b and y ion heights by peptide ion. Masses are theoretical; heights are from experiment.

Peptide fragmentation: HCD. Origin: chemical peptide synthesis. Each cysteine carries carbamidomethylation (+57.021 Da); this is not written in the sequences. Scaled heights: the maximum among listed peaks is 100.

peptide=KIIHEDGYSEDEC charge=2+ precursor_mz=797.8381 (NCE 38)
179.048 100 y(1)+
242.186 3 b(2)+
308.091 4 y(2)+
355.270 6 b(3)+
368.703 1 b(6)++
397.214 2 b(7)++
423.118 2 y(3)+
478.745 2 b(8)++
492.329 12 b(4)+
522.261 2 b(9)++
621.372 6 b(5)+
644.296 1 b(11)++
736.399 6 b(6)+
793.420 5 b(7)+
956.484 7 b(8)+
1043.516 3 b(9)+
1172.558 2 b(10)+
1240.406 1 y(10)+
1287.585 4 b(11)+
1416.628 1 b(12)+

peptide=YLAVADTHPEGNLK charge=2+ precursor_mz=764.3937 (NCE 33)
147.113 34 y(1)+
260.197 8 y(2)+
277.155 93 b(2)+
348.192 79 b(3)+
374.240 8 y(3)+
431.261 12 y(4)+
541.267 19 y(10)++
590.801 20 y(11)++
626.320 30 y(12)++
657.357 100 y(6)+
682.862 13 y(13)++
794.416 14 y(7)+
871.431 15 b(8)+
895.463 27 y(8)+
1010.490 39 y(9)+
1081.527 67 y(10)+
1180.596 25 y(11)+
1251.633 42 y(12)+

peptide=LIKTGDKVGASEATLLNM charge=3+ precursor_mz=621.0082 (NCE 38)
150.058 100 y(1)+
227.175 46 b(2)+
264.101 90 y(2)+
355.270 12 b(3)+
456.318 15 b(4)+
492.298 7 b(10)++
628.366 17 b(6)+
635.854 28 b(13)++
686.378 33 b(14)++
756.461 20 b(7)+
799.462 9 b(16)++
855.530 13 b(8)+
912.551 11 b(9)+
983.588 14 b(10)+
1270.700 12 b(13)+
1371.748 11 b(14)+

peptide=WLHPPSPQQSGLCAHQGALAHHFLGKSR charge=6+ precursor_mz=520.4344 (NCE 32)
175.119 12 y(1)+
262.151 2 y(2)+
390.246 2 y(3)+
408.214 4 b(7)++
422.743 17 y(7)++
437.230 17 b(3)+
447.267 8 y(4)+
472.243 6 b(8)++
491.272 13 y(8)++
520.283 100 y(14)+++
526.791 3 y(9)++
536.272 6 b(9)++
543.962 3 y(15)+++
579.788 3 b(10)++
583.333 3 y(10)++
597.306 32 y(16)+++
608.299 5 b(11)++
631.335 4 b(5)+
635.000 6 y(17)+++
647.362 11 y(12)++
654.008 16 y(18)+++
683.018 12 y(19)+++
707.420 14 y(6)+
711.392 9 y(13)++
718.367 13 b(6)+
779.921 8 y(14)++
895.455 4 y(16)++

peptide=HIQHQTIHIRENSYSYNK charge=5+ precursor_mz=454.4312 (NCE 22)
147.113 3 y(1)+
212.613 1 y(3)++
251.150 2 b(2)+
256.129 4 y(4)++
258.638 2 b(4)++
261.156 6 y(2)+
322.667 2 b(5)++
332.510 2 b(8)+++
337.661 2 y(5)++
373.191 2 b(6)++
381.177 1 y(6)++
424.219 11 y(3)+
429.733 2 b(7)++
470.897 1 y(11)+++
498.262 2 b(8)++
503.267 15 b(12)+++
511.251 53 y(4)+
532.278 100 b(13)+++
542.274 1 y(13)+++
580.770 1 y(9)++
584.960 3 y(14)+++
586.633 8 b(14)+++
615.643 12 b(15)+++
637.312 4 y(10)++
674.314 4 y(5)+
754.397 3 b(12)++
797.914 2 b(13)++
922.961 1 b(15)++

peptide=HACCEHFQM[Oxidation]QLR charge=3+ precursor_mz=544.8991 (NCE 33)
175.119 33 y(1)+
209.103 73 b(2)+
288.203 8 y(2)+
369.134 6 b(3)+
398.137 100 b(6)++
416.262 14 y(3)+
419.716 6 y(6)++
471.671 20 b(7)++
488.245 15 y(7)++
529.165 9 b(4)+
535.700 21 b(8)++
552.766 2 y(8)++
563.297 16 y(4)+
609.218 9 b(9)++
632.782 9 y(9)++
658.207 54 b(5)+
673.247 5 b(10)++
691.356 31 y(5)+
712.797 36 y(10)++
748.316 51 y(11)++
795.266 22 b(6)+
838.424 26 y(6)+
942.335 3 b(7)+
975.483 7 y(7)+
1264.556 2 y(9)+

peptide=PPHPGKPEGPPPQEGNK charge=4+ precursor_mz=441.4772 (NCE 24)
147.113 2 y(1)+
318.177 15 y(3)+
332.172 76 b(3)+
332.175 76 b(10)+++
364.526 100 b(11)+++
396.877 5 b(12)+++
439.563 16 b(13)+++
447.220 40 y(4)+
449.233 9 b(9)++
477.912 5 y(14)+++
497.759 32 b(10)++
546.285 20 b(11)++
575.278 16 y(5)+
575.280 16 y(11)++
594.812 5 b(12)++
658.841 10 b(13)++
672.331 26 y(6)+
769.384 3 y(7)+

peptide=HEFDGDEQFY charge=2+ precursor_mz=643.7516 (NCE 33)
182.081 64 y(1)+
267.109 40 b(2)+
293.616 2 b(5)++
329.150 53 y(2)+
351.130 5 b(6)++
414.177 17 b(3)+
415.651 6 b(7)++
479.680 1 b(8)++
529.204 32 b(4)+
553.215 3 b(9)++
586.226 22 b(5)+
701.253 100 b(6)+
830.295 54 b(7)+
958.354 94 b(8)+
1105.422 10 b(9)+

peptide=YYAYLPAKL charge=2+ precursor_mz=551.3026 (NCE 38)
132.102 9 y(1)+
260.197 60 y(2)+
327.134 33 b(2)+
331.234 12 y(3)+
398.171 21 b(3)+
428.287 100 y(4)+
541.371 17 y(5)+
704.434 5 y(6)+
775.471 11 y(7)+
938.535 4 y(8)+

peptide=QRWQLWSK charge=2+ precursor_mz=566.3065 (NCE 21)
147.113 45 y(1)+
234.145 100 y(2)+
285.167 15 b(2)+
420.224 46 y(3)+
449.738 11 b(6)++
493.254 17 b(7)++
533.308 14 y(4)+
599.305 21 b(4)+
712.389 62 b(5)+
847.446 15 y(6)+
898.468 98 b(6)+
985.500 64 b(7)+